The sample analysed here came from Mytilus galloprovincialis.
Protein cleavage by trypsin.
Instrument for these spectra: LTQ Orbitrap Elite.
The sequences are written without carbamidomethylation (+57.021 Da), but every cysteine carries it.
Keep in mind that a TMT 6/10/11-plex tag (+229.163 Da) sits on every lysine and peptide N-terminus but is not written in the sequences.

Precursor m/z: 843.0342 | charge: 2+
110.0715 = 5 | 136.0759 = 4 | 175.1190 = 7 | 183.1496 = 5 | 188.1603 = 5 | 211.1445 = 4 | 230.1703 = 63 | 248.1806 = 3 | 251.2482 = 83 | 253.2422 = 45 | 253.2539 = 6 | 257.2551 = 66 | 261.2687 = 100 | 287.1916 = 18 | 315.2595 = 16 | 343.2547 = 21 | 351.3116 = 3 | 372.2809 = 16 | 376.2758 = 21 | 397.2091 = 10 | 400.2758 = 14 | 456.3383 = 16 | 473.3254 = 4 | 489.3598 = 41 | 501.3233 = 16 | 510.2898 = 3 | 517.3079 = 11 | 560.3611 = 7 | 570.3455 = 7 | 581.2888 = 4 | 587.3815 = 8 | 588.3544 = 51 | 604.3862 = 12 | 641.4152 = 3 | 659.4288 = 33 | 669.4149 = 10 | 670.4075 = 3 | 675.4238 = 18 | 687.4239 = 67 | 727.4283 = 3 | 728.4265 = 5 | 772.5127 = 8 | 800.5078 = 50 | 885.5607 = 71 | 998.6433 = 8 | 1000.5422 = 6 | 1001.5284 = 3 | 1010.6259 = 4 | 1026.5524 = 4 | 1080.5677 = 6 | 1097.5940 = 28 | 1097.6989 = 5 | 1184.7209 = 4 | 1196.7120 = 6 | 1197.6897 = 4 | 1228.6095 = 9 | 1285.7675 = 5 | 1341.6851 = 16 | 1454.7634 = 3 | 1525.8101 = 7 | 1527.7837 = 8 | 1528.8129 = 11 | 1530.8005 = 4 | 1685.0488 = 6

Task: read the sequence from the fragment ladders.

The 2+ precursor ion, m/z 843.0342, has neutral mass 1684.054 Da.

The y series goes from the C-terminus, and its starting value is water plus a proton (19.018):
y1 376.2758: +357.2580 = K(+229.16)
y2 489.3598: +113.0840 = L/I
y3 604.3862: +115.0264 = D
y4 675.4238: +71.0376 = A
y6 885.5607: +210.1369 = tentatively L/I + P, order unknown
y7 998.6433: +113.0826 = L/I
MH+ exceeds the last y ion by 686.42, corresponding to an unread stretch

Series: b; read from: N-terminus; start: a proton (1.007):
b1 287.1916: +286.1843 = G with the terminal +229.16
b2 400.2758: +113.0842 = L/I
b3 501.3233: +101.0475 = T
b4 588.3544: +87.0311 = S
b5 687.4239: +99.0695 = V
b6 800.5078: +113.0839 = L/I
b? 1196.7120: +396.2042 = an unread stretch
Between the last b ion and the whole peptide (MH+ - H2O): 470.34 = tentatively K(+229.16) + L/I, order unknown

From these steps alone: GLTSVL[210.1369 Da]ADLK. L stands for leucine or isoleucine, which have the same mass.

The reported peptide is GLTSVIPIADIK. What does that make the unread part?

210.1369 Da is PI, whose residues add up to 210.137.
Its calculated mass is 1684.054 Da, and the precursor gives 1684.054.

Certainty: 0.99
Annotation: intact tag (230.1703), b1+ (287.1916), a2+ (372.2809), y1+ (376.2758), internal PIAD (397.2091), b2+ (400.2758), a3+ (473.3254), y2+ (489.3598), b3+ (501.3233), internal PIADI (510.2898), a4+ (560.3611), b4-H2O+ (570.3455), b4+ (588.3544), y3+ (604.3862), a5+ (659.4288), b5-H2O+ (669.4149), y4+ (675.4238), b5+ (687.4239), a6+ (772.5127), b6+ (800.5078), y6+ (885.5607), y7+ (998.6433), b10+ (1196.7120)
Probable co-eluting peptide: IIMPPSALDQLTR, 2+, precursor 842.49. Ions: y1+ (175.1190), b2+ (456.3383), y4+ (517.3079), b3+ (587.3815), y9+ (1000.5422), y10+ (1097.5940)